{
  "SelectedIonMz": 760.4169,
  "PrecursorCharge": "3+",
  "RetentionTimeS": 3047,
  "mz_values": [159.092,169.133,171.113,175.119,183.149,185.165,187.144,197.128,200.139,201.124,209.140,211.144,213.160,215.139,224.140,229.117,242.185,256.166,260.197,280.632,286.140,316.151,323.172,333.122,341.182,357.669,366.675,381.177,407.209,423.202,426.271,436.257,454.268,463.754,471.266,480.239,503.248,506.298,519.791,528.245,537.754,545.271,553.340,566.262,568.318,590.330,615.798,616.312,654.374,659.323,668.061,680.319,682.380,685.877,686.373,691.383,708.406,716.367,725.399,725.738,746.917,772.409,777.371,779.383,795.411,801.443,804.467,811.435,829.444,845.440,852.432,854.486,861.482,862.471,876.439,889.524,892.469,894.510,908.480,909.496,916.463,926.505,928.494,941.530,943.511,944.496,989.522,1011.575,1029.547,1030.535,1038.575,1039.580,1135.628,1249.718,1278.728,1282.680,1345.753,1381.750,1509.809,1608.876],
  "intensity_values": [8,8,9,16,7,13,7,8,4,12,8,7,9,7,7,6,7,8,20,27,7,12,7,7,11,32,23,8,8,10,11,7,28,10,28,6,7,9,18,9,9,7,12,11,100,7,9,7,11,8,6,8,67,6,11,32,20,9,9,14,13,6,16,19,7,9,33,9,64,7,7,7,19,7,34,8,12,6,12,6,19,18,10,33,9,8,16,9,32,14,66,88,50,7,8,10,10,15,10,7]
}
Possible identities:
1. [+57.0215]-LGLSMVEFPLPPHLTC[+57.0215]AVIK (prob. 40%)
2. LGLSM[+57.0215]VEFPLPPHLTC[+57.0215]AVIK (prob. 15%)
3. other (prob. 45%)
Peak identities, taking the likeliest candidate:
- 171.113: b1+
- 200.139: a2+
- 242.185: y2-H2O+
- 260.197: y2+
- 333.122: internal TC[+57.0215]A
- 471.266: y8++
- 519.791: y9++
- 568.318: y10++
- 590.330: y5+
- 680.319: internal PHLTC[+57.0215]A
- 691.383: y6+
- 746.917: y13++
- 804.467: y7+
- 811.435: y14++
- 845.440: b15++
- 916.463: b8-H2O+
- 926.505: y16++
- 941.530: y8+
- 1038.575: y9+
- 1135.628: y10+
- 1345.753: y12+

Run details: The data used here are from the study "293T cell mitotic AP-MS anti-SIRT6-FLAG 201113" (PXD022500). Sample from Homo sapiens. The sample: strain: HEK293T; material: cells; treatment: paclitaxel (mitotic arrest); time: mitosis; medium: DMEM with 10% fetal bovine serum; extract: anti-FLAG immunoprecipitation, in-gel digest. Digestion of the proteins employed trypsin. The instrument was Q Exactive HF, and the fragmentation method was HCD.